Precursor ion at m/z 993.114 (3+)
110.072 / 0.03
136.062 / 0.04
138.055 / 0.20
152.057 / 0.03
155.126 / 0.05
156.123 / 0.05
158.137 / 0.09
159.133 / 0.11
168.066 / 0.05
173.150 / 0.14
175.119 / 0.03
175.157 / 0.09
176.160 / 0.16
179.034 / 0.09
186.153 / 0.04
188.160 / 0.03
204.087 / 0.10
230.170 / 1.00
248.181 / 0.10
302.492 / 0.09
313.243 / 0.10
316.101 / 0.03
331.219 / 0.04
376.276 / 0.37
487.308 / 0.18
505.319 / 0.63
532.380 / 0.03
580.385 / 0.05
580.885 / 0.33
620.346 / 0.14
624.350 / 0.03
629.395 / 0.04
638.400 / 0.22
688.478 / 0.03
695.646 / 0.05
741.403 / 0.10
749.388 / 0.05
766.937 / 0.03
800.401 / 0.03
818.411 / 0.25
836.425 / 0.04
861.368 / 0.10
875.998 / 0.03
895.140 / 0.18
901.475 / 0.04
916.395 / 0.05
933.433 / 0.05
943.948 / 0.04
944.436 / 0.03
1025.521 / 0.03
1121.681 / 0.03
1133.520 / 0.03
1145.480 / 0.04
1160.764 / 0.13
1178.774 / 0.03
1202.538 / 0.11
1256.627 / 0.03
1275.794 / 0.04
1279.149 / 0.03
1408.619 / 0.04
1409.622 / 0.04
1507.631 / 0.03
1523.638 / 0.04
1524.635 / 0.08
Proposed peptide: [TMT6plex]-TK[TMT6plex]K[TMT6plex]DDS[Phospho]HS[Phospho]AEDS[Phospho]EDEK[TMT6plex]
How sure: 99%
Modifications: a TMT 6/10/11-plex tag on the N-terminus, a TMT 6/10/11-plex tag on K2, a TMT 6/10/11-plex tag on K3, phosphorylation on S6, phosphorylation on S8, phosphorylation on S12 and a TMT 6/10/11-plex tag on K16; Monoisotopic mass: 2976.3215 Da; Matched intensity: 56%; Species: Homo sapiens; Neutral mass: 2976.320 Da; Order not shown by the fragments: K3-D4, S6-D11
Identified fragments:
110.072 imm H
230.170 intact tag
331.219 b1
376.276 y1
487.308 y2-H2O
505.319 y2
580.885 b4^2+
620.346 y3
629.395 b5-H2O^2+
638.400 b5^2+
688.478 b2
749.388 y4
818.411 y5-H3PO4
916.395 y5
933.433 y6-H3PO4
1133.520 y8-H3PO4
1160.764 b4
1275.794 b5

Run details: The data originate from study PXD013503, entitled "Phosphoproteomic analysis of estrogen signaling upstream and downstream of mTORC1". Sample species: Homo sapiens. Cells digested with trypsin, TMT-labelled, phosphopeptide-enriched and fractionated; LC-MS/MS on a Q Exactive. Recorded for this sample: strain: MCF-7; material: cells; mixed conditions: estrogen; estrogen plus rapamycin. Measured on Q Exactive.